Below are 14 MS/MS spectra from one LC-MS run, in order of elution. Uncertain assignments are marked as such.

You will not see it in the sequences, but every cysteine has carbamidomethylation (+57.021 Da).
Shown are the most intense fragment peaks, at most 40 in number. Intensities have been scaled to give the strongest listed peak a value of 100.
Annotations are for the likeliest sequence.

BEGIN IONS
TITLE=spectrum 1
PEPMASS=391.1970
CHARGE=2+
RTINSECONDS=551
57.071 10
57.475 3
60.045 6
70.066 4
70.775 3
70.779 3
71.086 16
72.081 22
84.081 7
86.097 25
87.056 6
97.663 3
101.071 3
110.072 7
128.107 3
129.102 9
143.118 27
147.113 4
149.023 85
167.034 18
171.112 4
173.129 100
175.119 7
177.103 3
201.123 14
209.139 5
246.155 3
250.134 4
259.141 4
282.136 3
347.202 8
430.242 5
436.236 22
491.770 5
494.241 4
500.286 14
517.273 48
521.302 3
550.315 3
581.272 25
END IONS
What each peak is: 175.119 [y1 +R]; 246.155 [y2 +A]; 347.202 [y3 +T]; 494.241 [y4 +M[Oxidation]]; 581.272 [y5 +S]; 201.123 [b2 +SL]; 430.242 [y4-64]; 517.273 [y5-64]; 282.136 [y5-18(2+)]; 60.045 [a1]; 173.129 [a2]; 86.097 [imm. L/I]
Proposed peptide: SLSM[Oxidation]TAR 85%

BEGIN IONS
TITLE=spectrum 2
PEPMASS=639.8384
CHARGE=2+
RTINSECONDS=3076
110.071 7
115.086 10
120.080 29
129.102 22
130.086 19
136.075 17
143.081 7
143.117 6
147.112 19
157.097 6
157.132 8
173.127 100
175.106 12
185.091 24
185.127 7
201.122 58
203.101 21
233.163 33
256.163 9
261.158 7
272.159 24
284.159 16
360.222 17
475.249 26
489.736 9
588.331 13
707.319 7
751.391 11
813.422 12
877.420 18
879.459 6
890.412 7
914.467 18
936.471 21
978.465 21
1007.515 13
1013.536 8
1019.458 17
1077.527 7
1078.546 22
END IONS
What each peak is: 147.112 [y1 +K]; 360.222 [y3 +NV]; 475.249 [y4 +N[Deamidated]]; 588.331 [y5 +I]; 751.391 [y6 +Y]; 879.459 [y8 +GA]; 936.471 [y9 +G]; 129.102 [y1-18]; 130.086 [y1-17]; 136.075 [imm. Y]
Proposed peptide: TIAGGGAYIN[Deamidated]NVK 45%; TIAGGGAYLN[Deamidated]NVK 45%

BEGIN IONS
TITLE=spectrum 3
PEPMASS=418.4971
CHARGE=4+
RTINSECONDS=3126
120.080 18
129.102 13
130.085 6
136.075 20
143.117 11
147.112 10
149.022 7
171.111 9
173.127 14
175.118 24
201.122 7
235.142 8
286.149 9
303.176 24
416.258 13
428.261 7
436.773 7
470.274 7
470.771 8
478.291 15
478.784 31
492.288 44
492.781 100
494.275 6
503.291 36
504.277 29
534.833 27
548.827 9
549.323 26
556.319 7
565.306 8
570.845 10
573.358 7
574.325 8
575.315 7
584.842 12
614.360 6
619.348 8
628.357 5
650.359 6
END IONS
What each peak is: 175.118 [y1 +R]; 303.176 [y2 +Q]; 416.258 [y3 +L]; 503.291 [y4 +S]; 574.325 [y5 +A]; 428.261 [b7(2+)]; 492.781 [b8(2+) +Q[Deamidated]]; 549.323 [b9(2+) +I]; 584.842 [b10(2+) +A]; 628.357 [b11(2+) +S]; 286.149 [y2-17]; 556.319 [y5-18]; 619.348 [b11-18(2+)]; 173.127 [int(SL-28)]; 201.122 [int(SL)]
Proposed peptide: LRVQTRTQ[Deamidated]IASLQR 75%; LRVQ[Deamidated]TRTQIASLQR 15%

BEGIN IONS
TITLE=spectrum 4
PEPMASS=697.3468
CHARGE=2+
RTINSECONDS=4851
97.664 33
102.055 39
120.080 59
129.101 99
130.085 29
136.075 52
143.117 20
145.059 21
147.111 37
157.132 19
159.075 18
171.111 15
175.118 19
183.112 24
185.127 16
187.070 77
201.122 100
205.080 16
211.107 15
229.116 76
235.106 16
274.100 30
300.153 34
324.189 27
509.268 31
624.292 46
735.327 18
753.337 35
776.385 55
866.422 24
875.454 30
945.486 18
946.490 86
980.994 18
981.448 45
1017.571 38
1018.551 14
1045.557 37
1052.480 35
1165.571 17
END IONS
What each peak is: 147.111 [y1 +K]; 509.268 [y5]; 624.292 [y6 +D]; 753.337 [y7 +Q[Deamidated]]; 866.422 [y8 +I]; 981.448 [y9 +D]; 1052.480 [y10 +A]; 1165.571 [y11 +L]; 229.116 [b2 +EV]; 129.101 [y1-18]; 130.085 [y1-17]; 735.327 [y7-18]; 211.107 [b2-18]; 324.189 [b3-18]; 102.055 [a1]; 201.122 [a2]; 145.059 [int(GS)]; 157.132 [int(LA-28)]; 159.075 [int(AD-28)]; 185.127 [int(LA)]; 187.070 [int(AD)]; 235.106 [int(SF)]; 300.153 [int(LAD)]; 120.080 [imm. F]
Proposed peptide: EVLADIQ[Deamidated]DGSFAK 99%

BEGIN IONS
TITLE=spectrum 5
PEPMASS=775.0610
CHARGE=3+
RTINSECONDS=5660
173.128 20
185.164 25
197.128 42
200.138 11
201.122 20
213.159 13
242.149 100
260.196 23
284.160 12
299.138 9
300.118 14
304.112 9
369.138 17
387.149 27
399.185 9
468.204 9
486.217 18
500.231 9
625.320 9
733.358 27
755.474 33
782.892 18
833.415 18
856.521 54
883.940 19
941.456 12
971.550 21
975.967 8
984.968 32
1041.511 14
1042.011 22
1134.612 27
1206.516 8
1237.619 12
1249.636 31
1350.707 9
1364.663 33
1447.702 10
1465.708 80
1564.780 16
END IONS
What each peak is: 1465.708 [y12]; 733.358 [y12(2+)]; 833.415 [y14(2+) +LS]; 883.940 [y15(2+) +T]; 984.968 [y17(2+) +N[Deamidated]S]; 1041.511 [y18(2+) +I]; 242.149 [b3 +LGA]; 1447.702 [y12-18]; 975.967 [y17-18(2+)]; 304.112 [int(N[Deamidated]ST)]; 1042.011 [y18(2+)+i]
Proposed peptide: LGAIN[Deamidated]STLSN[Deamidated]QSKEAFIDWAR 35%; LGAIN[Deamidated]STLSNQ[Deamidated]SKEAFIDWAR 25%

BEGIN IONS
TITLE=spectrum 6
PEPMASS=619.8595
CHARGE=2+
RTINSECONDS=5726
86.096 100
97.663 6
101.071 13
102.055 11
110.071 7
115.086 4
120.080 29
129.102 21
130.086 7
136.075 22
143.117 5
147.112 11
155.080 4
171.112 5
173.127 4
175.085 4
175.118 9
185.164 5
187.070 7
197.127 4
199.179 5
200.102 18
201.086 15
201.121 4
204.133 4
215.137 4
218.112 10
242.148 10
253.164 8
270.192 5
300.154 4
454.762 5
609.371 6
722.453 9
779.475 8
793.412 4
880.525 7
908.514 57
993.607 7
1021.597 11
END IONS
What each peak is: 218.112 [y2 +QA]; 270.192 [b2 +LR]; 609.371 [b5 +PEL]; 722.453 [b6 +L]; 779.475 [b7 +G]; 908.514 [b8 +E]; 454.762 [b8(2+)]; 1021.597 [b9 +I]; 200.102 [y2-18]; 201.086 [y2-17]; 253.164 [b2-17]; 880.525 [a8]; 993.607 [a9]; 143.117 [int(LG-28)]; 171.112 [int(LG)]; 187.070 [int(GE)]; 242.148 [int(IQ)]; 300.154 [int(LGE)]; 86.096 [imm. L/I]; 101.071 [imm. Q]; 102.055 [imm. E]
Proposed peptide: LRPELLGEIQA 99%

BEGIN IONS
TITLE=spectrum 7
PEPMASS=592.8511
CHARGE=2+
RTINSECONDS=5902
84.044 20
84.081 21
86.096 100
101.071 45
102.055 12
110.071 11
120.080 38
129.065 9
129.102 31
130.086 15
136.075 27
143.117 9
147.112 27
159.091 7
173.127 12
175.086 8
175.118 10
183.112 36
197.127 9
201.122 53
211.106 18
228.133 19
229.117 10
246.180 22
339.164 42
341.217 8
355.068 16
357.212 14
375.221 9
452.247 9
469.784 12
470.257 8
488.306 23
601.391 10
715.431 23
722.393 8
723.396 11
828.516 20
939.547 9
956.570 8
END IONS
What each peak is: 147.112 [y1 +K]; 246.180 [y2 +V]; 375.221 [y3 +E]; 488.306 [y4 +L]; 601.391 [y5 +I]; 715.431 [y6 +N]; 828.516 [y7 +L]; 956.570 [y8 +Q]; 229.117 [b2 +Q[Deamidated]V]; 470.257 [b4 +QL]; 129.102 [y1-18]; 130.086 [y1-17]; 357.212 [y3-18]; 939.547 [y8-17]; 469.784 [y8-18(2+)]; 211.106 [b2-18]; 339.164 [b3-18]; 452.247 [b4-18]; 102.055 [a1]; 201.122 [a2]; 228.133 [int(VQ)]; 341.217 [int(VQL)]; 84.044 [imm. E-18]; 84.081 [imm. K-17]; 86.096 [imm. L/I]; 101.071 [imm. Q]
Proposed peptide: Q[Deamidated]VQLNILEVK 80%; QVQLNILEVK isolated at M+1 10%

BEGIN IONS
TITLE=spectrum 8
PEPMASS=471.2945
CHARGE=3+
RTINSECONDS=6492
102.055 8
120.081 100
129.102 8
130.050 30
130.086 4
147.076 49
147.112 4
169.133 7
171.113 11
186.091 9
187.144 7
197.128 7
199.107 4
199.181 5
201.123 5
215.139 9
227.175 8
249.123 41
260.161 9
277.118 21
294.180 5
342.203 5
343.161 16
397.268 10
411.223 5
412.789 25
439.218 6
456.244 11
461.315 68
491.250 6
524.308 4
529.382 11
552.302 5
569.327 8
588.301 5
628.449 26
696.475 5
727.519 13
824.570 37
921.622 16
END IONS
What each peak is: 147.112 [y1 +K]; 529.382 [y4 +LRL]; 628.449 [y5 +V]; 727.519 [y6 +V]; 824.570 [y7 +P]; 412.789 [y7(2+)]; 921.622 [y8 +P]; 461.315 [y8(2+)]; 277.118 [b2 +FE]; 491.250 [b4 +IT]; 588.301 [b5 +P]; 129.102 [y1-18]; 130.086 [y1-17]; 249.123 [a2]; 169.133 [int(PV-28)]; 171.113 [int(TP-28)]; 187.144 [int(IT-28)]; 197.128 [int(PV)]; 199.107 [int(TP)]; 215.139 [int(IT)]; 294.180 [int(PPV)]; 102.055 [imm. E]; 120.081 [imm. F]
Proposed peptide: FEITPPVVLRLK 99%

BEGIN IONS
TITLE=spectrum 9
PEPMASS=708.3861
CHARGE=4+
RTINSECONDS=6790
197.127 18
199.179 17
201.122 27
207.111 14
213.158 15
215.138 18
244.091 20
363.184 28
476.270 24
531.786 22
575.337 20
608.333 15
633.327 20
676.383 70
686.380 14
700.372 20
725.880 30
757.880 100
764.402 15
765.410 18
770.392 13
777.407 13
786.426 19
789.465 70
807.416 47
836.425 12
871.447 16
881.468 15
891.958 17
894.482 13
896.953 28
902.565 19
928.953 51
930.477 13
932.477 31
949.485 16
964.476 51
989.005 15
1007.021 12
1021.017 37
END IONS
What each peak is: 363.184 [y3 +SEK]; 476.270 [y4 +L]; 575.337 [y5 +V]; 676.383 [y6 +T]; 789.465 [y7 +I]; 902.565 [y8 +L]; 608.333 [b10(2+)]; 700.372 [b12(2+) +PS]; 757.880 [b13(2+) +D]; 807.416 [b14(2+) +V]; 871.447 [b15(2+) +Q]; 928.953 [b16(2+) +D]; 964.476 [b17(2+) +A]; 1021.017 [b18(2+) +L]; 197.127 [int(LT-18)]; 201.122 [int(TV)]; 213.158 [int(VL)]; 215.138 [int(LT)]; 244.091 [int(QD)]
Proposed peptide: IARVEELTRM[Oxidation]PSDVQDALITVLSEK isolated at M+1 90%

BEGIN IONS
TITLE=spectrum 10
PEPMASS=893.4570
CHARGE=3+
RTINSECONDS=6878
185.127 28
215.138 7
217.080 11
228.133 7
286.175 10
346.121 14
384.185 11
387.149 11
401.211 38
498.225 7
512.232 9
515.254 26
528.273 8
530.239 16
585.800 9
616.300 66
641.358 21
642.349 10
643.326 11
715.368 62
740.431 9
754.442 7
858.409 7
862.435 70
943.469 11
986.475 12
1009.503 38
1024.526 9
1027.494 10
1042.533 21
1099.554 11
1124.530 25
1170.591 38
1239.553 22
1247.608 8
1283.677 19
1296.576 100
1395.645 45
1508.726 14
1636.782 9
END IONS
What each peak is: -
Proposed peptide: unassigned

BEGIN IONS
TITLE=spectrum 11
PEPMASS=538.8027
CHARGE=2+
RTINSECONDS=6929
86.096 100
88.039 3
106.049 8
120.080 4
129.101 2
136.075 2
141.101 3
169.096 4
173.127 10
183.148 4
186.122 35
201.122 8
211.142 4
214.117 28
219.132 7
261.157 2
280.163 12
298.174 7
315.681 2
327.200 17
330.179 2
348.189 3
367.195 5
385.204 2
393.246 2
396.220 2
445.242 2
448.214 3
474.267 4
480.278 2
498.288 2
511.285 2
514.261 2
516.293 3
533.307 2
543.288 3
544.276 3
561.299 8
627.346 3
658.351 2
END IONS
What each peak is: 106.049 [y1 +S]; 219.132 [y2 +I]; 516.293 [y5 +PLS]; 214.117 [b2 +NV]; 327.200 [b3 +I]; 474.267 [b4 +F]; 561.299 [b5 +S]; 658.351 [b6 +P]; 88.039 [y1-18]; 201.122 [y2-18]; 498.288 [y5-18]; 543.288 [b5-18]; 544.276 [b5-17]; 186.122 [a2]; 533.307 [a5]; 183.148 [int(PL-28)]; 211.142 [int(PL)]; 261.157 [int(IF)]; 280.163 [int(SPL-18)]; 298.174 [int(SPL)]; 330.179 [int(IFS-18)]; 348.189 [int(IFS)]; 385.204 [int(SPLS)]; 445.242 [int(IFSP)]; 86.096 [imm. L/I]; 120.080 [imm. F]
Proposed peptide: NVIFSPLSIS 99%

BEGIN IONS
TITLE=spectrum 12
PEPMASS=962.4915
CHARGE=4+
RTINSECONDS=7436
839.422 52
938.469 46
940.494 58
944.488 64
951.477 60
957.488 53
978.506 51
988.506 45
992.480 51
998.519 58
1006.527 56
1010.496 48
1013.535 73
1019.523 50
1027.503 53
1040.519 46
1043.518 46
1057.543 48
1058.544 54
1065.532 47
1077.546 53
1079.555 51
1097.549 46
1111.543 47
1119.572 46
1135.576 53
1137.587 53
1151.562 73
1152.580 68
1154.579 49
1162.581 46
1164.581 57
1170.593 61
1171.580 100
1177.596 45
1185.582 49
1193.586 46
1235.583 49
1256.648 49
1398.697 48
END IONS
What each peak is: -
Proposed peptide: not identified

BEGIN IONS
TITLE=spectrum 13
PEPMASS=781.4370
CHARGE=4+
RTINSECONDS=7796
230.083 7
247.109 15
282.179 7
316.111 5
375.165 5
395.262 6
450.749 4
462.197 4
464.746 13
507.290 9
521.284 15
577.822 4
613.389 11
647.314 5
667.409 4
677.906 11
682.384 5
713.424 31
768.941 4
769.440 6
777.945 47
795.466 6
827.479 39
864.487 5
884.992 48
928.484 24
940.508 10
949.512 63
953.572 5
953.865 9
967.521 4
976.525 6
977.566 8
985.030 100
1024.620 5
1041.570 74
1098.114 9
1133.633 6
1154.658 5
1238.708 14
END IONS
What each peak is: 613.389 [y11(2+)]; 677.906 [y12(2+) +E]; 713.424 [y13(2+) +A]; 777.945 [y14(2+) +E]; 827.479 [y15(2+) +V]; 884.992 [y16(2+) +D]; 949.512 [y17(2+) +E]; 985.030 [y18(2+) +A]; 1041.570 [y19(2+) +I]; 1098.114 [y20(2+) +I]; 1133.633 [y21(2+) +A]; 1238.708 [y23(2+) +PL]; 953.572 [y8-17]; 1024.620 [y9-17]; 768.941 [y14-18(2+)]; 940.508 [y17-18(2+)]; 976.525 [y18-17(2+)]; 282.179 [int(PLA)]; 316.111 [int(AED)]; 395.262 [int(PLAI)]; 769.440 [y14-18(2+)+i]
Proposed peptide: VMQ[Deamidated]TGKPLAIIAEDVEAEALATLVVNRIR isolated at M+1 70%; VMQTGKPLAIIAEDVEAEALATLVVNRIR isolated at M+2 20%

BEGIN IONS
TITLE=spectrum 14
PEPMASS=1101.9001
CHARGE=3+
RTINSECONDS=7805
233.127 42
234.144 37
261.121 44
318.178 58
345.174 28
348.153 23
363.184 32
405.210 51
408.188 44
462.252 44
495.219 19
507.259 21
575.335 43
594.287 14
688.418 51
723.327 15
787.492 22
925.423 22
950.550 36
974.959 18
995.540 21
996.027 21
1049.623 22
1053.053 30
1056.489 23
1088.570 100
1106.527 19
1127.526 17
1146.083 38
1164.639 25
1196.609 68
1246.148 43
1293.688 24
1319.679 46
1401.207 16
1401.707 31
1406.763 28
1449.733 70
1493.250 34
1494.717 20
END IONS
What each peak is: 234.144 [y2 +SK]; 363.184 [y3 +E]; 462.252 [y4 +V]; 575.335 [y5 +L]; 688.418 [y6 +L]; 787.492 [y7 +V]; 950.550 [y8 +Y]; 318.178 [b3 +GFI]; 405.210 [b4 +S]; 1127.526 [b10]; 345.174 [y3-18]; 348.153 [int(SPY)]; 408.188 [int(PYF)]; 495.219 [int(SPYF)]; 507.259 [int(PYFV)]; 723.327 [int(PYFVTD)]
Proposed peptide: GFISPYFVTDPDRQEAVLEDAYVLLVESK isolated at M+3 90%

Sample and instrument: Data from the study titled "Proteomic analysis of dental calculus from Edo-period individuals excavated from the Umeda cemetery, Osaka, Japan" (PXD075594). Proteolytic enzyme: trypsin. Mass spectrometer: Q Exactive Plus. Fragmentation method: HCD.